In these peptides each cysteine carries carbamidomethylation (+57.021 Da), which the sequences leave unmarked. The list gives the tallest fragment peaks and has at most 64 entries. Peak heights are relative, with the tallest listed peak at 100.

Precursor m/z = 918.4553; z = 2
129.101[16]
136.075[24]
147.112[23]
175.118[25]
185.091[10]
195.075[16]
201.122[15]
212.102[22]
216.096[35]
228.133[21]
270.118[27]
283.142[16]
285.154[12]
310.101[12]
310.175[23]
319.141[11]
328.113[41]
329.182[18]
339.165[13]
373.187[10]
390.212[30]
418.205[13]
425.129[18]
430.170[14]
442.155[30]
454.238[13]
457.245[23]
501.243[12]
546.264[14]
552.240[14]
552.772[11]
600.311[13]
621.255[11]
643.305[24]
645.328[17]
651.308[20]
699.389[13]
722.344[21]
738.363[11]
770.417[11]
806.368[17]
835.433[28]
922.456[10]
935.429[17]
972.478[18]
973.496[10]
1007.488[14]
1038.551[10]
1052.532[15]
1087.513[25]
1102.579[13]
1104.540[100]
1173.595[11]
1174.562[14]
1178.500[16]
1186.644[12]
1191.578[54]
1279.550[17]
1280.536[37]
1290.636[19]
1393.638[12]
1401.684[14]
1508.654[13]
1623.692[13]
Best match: GFGGVQVSPPNENVAIHN
How sure: 90%
Formula: C80H122N24O26
Precursor error: -0.1 ppm
Matched intensity: 33%
Cleavages seen: 8 of 17
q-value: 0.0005
Fragment matches:
270.118 y2 +HN
454.238 y4 +AI
1007.488 y9
1104.540 y10 +P
552.772 y10 2+
1191.578 y11 +S
1290.636 y12 +V
319.141 b4
418.205 b5 +V
546.264 b6 +Q
645.328 b7 +V
1087.513 y10-NH3
1401.684 y13-NH3
390.212 a5
285.154 int GVQ
552.240 int PPNEN
651.308 int PPNENV

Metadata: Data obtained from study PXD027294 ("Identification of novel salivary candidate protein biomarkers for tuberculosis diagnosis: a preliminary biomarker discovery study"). Derived from Homo sapiens. Conditions of this sample: material: saliva. The protease here was trypsin. Instrument: Q Exactive (fragmentation by HCD).